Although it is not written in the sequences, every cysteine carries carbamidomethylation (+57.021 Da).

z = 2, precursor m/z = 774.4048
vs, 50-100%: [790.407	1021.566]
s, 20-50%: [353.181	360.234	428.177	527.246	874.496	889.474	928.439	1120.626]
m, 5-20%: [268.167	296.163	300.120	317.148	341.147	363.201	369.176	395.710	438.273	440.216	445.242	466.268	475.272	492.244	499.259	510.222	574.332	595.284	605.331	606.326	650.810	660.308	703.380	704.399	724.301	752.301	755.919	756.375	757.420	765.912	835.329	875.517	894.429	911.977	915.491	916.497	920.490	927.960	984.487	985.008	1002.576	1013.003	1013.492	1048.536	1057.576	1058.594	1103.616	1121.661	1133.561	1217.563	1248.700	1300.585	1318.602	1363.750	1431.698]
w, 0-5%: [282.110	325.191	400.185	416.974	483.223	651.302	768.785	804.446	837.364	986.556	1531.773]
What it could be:
* SPDQVFVAVLESTR	99%
Modified residues: none; Calculated monoisotopic mass: 1546.7991 Da; Error: -2.6 ppm; Share of listed intensity explained: 36%; Bonds covered: 8 of 13; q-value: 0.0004; Stretches of unproven order: S1-D3, V7-A8, S12-R14
Fragment annotation:
* 282.110 = b3-H2O
* 300.120 = b3
* 341.147 = internal-PDQ
* 363.201 = y3
* 400.185 = a4
* 428.177 = b4
* 440.216 = internal-PDQV
* 492.244 = y4
* 510.222 = b5-NH3
* 527.246 = b5
* 605.331 = y5
* 704.399 = y6
* 757.420 = y7-H2O
* 874.496 = y8
* 1021.566 = y9
* 1103.616 = y10-NH3
* 1120.626 = y10
* 1248.700 = y11

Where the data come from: The sample was sourced from Myxococcus xanthus. Sample details: material: cells; treatment: biotin 100 µM and cephalexin 35 µg/ml; time: 4 h; medium: 1% CTT liquid medium; extract: streptavidin enrichment of biotinylated proteins, on-bead tryptic digest. Cleaved with trypsin. Spectra from Orbitrap Exploris 480, fragmentation method HCD.